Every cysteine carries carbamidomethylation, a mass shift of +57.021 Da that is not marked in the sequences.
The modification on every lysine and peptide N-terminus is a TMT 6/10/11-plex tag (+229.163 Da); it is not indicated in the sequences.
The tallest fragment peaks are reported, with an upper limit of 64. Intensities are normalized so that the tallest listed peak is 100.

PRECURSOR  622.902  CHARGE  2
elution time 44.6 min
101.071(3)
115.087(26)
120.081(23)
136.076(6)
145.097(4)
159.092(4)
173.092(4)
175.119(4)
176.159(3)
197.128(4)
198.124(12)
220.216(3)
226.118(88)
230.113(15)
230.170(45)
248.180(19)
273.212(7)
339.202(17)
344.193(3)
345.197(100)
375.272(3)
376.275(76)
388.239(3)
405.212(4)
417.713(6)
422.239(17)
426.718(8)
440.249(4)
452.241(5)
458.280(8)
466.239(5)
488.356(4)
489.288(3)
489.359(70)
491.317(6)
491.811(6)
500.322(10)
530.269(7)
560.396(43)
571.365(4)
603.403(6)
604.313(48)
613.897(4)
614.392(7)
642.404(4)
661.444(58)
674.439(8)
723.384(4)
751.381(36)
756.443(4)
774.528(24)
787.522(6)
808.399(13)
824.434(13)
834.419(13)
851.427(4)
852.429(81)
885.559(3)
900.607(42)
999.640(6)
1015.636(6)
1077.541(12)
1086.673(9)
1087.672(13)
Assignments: cleaved tag at 230.170 | b1 at 345.197 | y1 at 376.275 | b2 at 458.280 | y2 at 489.359 | b3 at 571.365 | y3 at 603.403 | p-H2O^2 at 613.897 | p-NH3^2 at 614.392 | b4 at 642.404 | y4 at 674.439 | b5 at 756.443 | y5 at 787.522 | y6 at 900.607
Candidates: {"N(deam)LLANLK": "99%"}
Modified residues: deamidation on N1 | Molecular formula: C51[13C]8H103N11[15N]2O15 | Backbone bonds with an ion: 6 of 6 | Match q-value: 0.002 | Neutral mass: 1243.789 Da

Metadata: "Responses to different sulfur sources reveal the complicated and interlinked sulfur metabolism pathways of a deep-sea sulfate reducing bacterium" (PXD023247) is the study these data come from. The sample was sourced from Oceanidesulfovibrio marinus. Protease used: trypsin. Instrument = Q Exactive Plus; fragmentation = HCD.